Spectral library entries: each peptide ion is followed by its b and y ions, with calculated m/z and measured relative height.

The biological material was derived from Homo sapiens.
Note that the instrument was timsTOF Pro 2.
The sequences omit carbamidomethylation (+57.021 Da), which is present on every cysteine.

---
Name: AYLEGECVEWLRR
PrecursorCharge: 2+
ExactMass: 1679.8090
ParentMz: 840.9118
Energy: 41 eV
mzs: [348.192, 444.304, 477.234, 534.256, 630.383, 823.329, 922.398, 1147.568, 1506.705]
intensities: [100, 34, 16, 39, 86, 77, 86, 20, 19]
ann: ["b3", "y3", "b4", "b5", "y4", "b7", "b8", "y8", "b12"]

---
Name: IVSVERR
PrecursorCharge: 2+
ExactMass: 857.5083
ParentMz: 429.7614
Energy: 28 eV
mzs: [213.160, 300.192, 331.220, 399.260, 460.263, 528.303, 559.331, 646.363, 684.404, 745.432]
intensities: [19, 17, 60, 11, 37, 8, 23, 100, 12, 51]
ann: ["b2", "b3", "y2", "b4", "y3", "b5", "y4", "y5", "b6", "y6"]

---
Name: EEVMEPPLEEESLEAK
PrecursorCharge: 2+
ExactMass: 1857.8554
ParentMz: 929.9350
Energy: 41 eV
mzs: [259.092, 358.161, 460.277, 489.201, 547.309, 618.244, 676.351, 715.297, 805.394, 925.434, 934.436, 1047.520, 1054.476, 1144.573, 1241.626, 1370.669, 1501.709, 1600.777, 1641.720]
intensities: [22, 57, 11, 20, 5, 25, 10, 6, 9, 7, 20, 7, 6, 23, 100, 11, 12, 5, 3]
ann: ["b2", "b3", "y4", "b4", "y5", "b5", "y6", "b6", "y7", "b8", "y8", "y9", "b9", "y10", "y11", "y12", "y13", "y14", "b14"]

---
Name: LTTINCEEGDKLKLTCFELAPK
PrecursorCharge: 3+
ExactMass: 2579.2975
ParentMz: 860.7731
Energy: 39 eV
mzs: [244.166, 279.168, 315.203, 428.287, 704.398, 810.445, 832.387, 864.428, 1019.503, 1076.524, 1077.016, 1078.560, 1133.066, 1133.558, 1169.077, 1183.590, 1206.655, 1217.603, 1234.114, 1374.657]
intensities: [37, 45, 100, 46, 26, 23, 69, 11, 28, 25, 85, 25, 63, 11, 27, 13, 56, 41, 66, 39]
ann: ["y2", "y5++", "y3", "y4", "y6", "y14++", "b7", "y7", "y17++", "y18++", "b18++", "y9", "y19++", "b19++", "b20++", "y20++", "y10", "b21++", "y21++", "b12"]

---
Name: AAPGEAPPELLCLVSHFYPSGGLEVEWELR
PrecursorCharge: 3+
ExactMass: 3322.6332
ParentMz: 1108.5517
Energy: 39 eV
mzs: [240.134, 297.156, 426.198, 497.235, 594.288, 603.325, 732.367, 820.384, 976.982, 1139.552, 1196.094, 1319.666, 1371.690, 1414.210, 1449.728, 1591.287]
intensities: [31, 14, 24, 100, 19, 33, 11, 16, 34, 19, 20, 5, 10, 18, 12, 21]
ann: ["b3", "b4", "b5", "b6", "b7", "y4", "y5", "b9", "b18++", "y19++", "y20++", "b13", "y12", "y24++", "y25++", "y28++"]

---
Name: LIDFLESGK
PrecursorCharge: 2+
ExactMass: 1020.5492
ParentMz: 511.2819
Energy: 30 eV
mzs: [291.166, 342.202, 420.209, 489.271, 533.293, 680.361, 795.388, 908.472]
intensities: [38, 23, 24, 20, 39, 17, 100, 16]
ann: ["y3", "b3", "y4", "b4", "y5", "y6", "y7", "y8"]

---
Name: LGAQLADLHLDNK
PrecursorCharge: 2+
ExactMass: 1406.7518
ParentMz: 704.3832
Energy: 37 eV
mzs: [261.156, 370.208, 376.183, 483.293, 489.267, 626.326, 739.410, 854.437, 925.474, 1038.558, 1166.616, 1294.675]
intensities: [23, 21, 100, 10, 54, 21, 44, 41, 23, 73, 35, 10]
ann: ["y2", "b4", "y3", "b5", "y4", "y5", "y6", "y7", "y8", "y9", "y10", "y12"]

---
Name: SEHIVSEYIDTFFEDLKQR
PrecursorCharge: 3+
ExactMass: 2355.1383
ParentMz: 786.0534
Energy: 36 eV
mzs: [354.141, 467.225, 468.251, 473.219, 529.761, 541.785, 544.357, 592.309, 637.799, 649.822, 659.383, 706.364, 782.368, 787.896, 935.495, 945.431, 945.468, 1002.010, 1070.539, 1082.563, 1091.521, 1183.611, 1411.722]
intensities: [85, 14, 52, 63, 61, 93, 52, 74, 12, 57, 29, 65, 65, 55, 17, 100, 32, 14, 33, 51, 14, 27, 12]
ann: ["b3", "b4", "y7++", "b8++", "b9++", "y8++", "y4", "y9++", "b11++", "y10++", "y5", "y11++", "b7", "y12++", "y7", "b8", "y15++", "y16++", "y17++", "y8", "b18++", "y9", "y11"]

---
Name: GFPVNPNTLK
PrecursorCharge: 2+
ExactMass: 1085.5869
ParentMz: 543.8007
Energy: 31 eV
mzs: [260.197, 361.245, 572.340, 686.383, 785.452, 882.504]
intensities: [62, 35, 100, 73, 71, 86]
ann: ["y2", "y3", "y5", "y6", "y7", "y8"]

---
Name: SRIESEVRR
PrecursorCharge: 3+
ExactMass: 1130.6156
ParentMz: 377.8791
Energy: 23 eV
mzs: [323.685, 388.206, 444.749, 479.259, 486.267, 559.331, 573.299, 702.342, 775.406]
intensities: [47, 37, 51, 18, 100, 51, 33, 9, 36]
ann: ["y5++", "y6++", "y7++", "b8++", "b4", "y4", "b5", "b6", "y6"]

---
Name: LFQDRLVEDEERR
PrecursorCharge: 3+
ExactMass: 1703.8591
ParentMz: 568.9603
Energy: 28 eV
mzs: [261.160, 295.156, 330.677, 352.670, 417.191, 504.245, 523.267, 589.305, 601.318, 660.346, 687.830, 704.332, 722.861, 765.881, 796.395, 833.375, 872.499, 1001.541, 1116.568, 1245.611, 1374.654]
intensities: [30, 53, 100, 83, 53, 19, 20, 20, 35, 9, 11, 17, 33, 16, 8, 17, 33, 8, 8, 8, 36]
ann: ["b2", "y4++", "b5++", "y5++", "y6++", "b4", "y8++", "y4", "y9++", "b5", "b11++", "y5", "y11++", "b12++", "y12++", "y6", "b7", "b8", "b9", "b10", "b11"]

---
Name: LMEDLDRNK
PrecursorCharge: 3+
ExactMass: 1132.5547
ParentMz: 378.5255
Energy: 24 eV
mzs: [261.156, 380.701, 417.257, 437.210, 489.201, 510.743, 532.284, 645.368, 760.395, 873.413, 889.437]
intensities: [23, 30, 68, 57, 40, 9, 100, 88, 39, 10, 32]
ann: ["y2", "y6++", "y3", "b7++", "b4", "y8++", "y4", "y5", "y6", "b7", "y7"]

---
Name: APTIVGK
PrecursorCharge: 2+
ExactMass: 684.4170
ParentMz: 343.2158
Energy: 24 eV
mzs: [204.134, 270.145, 303.203, 383.229, 416.287, 517.334, 614.387]
intensities: [41, 63, 69, 9, 53, 100, 42]
ann: ["y2", "b3", "y3", "b4", "y4", "y5", "y6"]